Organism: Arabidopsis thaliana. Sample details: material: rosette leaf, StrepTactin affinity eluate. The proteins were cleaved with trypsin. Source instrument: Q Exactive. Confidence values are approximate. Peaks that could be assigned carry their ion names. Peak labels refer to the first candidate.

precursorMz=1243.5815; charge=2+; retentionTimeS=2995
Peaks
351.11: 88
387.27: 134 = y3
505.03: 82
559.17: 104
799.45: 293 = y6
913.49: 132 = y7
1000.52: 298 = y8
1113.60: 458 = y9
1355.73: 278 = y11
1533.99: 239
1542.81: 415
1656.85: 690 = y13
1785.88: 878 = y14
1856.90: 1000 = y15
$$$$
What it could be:
#1 DGQEEAAEDWLELSNPWEIVR (0.90)
Theoretical neutral mass: 2485.1397 Da
Mass error: +3.5 ppm
Share of listed intensity explained: 82%
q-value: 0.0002
Observed mass: 2485.148 Da
Order not fixed by the main ion series: D1-A6, D9-W10, L11-E12, P16-E18, I19-R21